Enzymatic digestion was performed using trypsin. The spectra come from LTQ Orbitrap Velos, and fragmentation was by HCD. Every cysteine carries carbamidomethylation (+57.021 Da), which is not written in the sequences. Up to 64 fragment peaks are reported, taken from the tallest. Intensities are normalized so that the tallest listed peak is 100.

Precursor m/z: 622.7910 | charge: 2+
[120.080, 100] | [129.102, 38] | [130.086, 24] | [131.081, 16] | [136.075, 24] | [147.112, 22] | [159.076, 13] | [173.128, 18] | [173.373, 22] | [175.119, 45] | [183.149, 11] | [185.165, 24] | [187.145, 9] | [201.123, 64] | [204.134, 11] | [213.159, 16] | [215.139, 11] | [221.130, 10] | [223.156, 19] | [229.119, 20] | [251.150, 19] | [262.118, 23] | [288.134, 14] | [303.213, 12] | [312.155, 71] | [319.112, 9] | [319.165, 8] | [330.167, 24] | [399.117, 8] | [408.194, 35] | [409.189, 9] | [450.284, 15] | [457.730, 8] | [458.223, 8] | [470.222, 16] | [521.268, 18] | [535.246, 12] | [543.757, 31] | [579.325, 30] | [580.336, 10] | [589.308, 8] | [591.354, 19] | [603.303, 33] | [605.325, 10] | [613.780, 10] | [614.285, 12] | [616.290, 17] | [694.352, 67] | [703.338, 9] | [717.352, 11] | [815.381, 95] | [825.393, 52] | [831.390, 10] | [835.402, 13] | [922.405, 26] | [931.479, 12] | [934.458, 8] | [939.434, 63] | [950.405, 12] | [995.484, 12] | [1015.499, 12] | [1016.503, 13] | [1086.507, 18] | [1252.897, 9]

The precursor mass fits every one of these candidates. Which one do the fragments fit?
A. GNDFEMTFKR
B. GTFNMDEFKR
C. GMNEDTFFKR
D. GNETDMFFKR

Candidate B. Matched ions (b and y): 3 for A, 11 for B, 3 for C and 3 for D.

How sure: confident, 99%
Assignments:
  120.080 immonium F
  694.352 y5
  939.434 y7
  825.393 y6
  175.119 y1
  543.757 y8(2+)
  579.325 y4
  922.405 y7-NH3
  1086.507 y8
  470.222 y7(2+)
  131.081 a2
  450.284 y3
  288.134 b3-H2O
  159.076 b2
  535.246 y8-NH3(2+)
  614.285 precursor-H2O(2+)+i
  303.213 y2
  613.780 precursor-H2O(2+)